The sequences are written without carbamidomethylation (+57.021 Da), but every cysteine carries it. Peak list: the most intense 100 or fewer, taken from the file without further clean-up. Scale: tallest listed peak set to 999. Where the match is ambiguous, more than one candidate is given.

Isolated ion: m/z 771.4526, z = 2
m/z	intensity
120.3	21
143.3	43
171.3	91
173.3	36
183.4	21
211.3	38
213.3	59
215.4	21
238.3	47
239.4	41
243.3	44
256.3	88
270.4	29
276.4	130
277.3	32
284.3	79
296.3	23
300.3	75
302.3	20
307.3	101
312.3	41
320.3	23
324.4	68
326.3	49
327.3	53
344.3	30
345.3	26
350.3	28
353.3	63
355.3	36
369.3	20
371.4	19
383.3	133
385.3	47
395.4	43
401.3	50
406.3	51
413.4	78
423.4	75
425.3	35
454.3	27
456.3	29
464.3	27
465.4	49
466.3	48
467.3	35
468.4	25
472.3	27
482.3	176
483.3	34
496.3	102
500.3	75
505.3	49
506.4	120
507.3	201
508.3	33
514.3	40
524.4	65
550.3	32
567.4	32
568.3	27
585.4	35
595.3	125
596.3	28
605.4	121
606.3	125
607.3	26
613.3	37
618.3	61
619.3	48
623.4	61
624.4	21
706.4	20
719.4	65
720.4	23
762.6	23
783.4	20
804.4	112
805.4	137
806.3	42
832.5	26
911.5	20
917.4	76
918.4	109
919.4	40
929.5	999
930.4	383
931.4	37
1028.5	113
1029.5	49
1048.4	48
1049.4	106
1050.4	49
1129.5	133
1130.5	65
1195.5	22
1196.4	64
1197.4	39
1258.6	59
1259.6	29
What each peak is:
307.3 → y2+
406.3 → y3+
507.3 → y4+
606.3 → y5+
719.4 → y6+
832.5 → y7+
929.5 → y8+
1028.5 → y9+
1129.5 → y10+
171.3 → b2+
284.3 → b3+
413.4 → b4+
514.3 → b5+
613.3 → b6+
911.5 → y8-H2O+
395.4 → b4-H2O+
496.3 → b5-H2O+
595.3 → b6-H2O+
805.4 → b8-H2O+
256.3 → a3+
385.3 → a4+
585.4 → a6+
508.3 → y4+ 13C
596.3 → b6-H2O+ 13C
607.3 → y5+ 13C
720.4 → y6+ 13C
806.3 → b8-H2O+ 13C
930.4 → y8+ 13C
1029.5 → y9+ 13C
1130.5 → y10+ 13C
Sequence: IGIETVPLLVTVCK (99%)
Molecular formula: C70H124N16O20S
Precursor error: +0.5 ppm
Explained intensity: 49%
Bond coverage: 11 of 13
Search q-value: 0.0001
Order taken from the database: I1-G2, C13-K14

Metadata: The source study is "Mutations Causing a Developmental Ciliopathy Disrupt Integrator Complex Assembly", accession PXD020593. The study covers Drosophila melanogaster and Homo sapiens. The sample: strain: S2. Peptides were produced with trypsin as the protease. Measured on Orbitrap Fusion. Expect fragment mass errors of up to 0.5 m/z.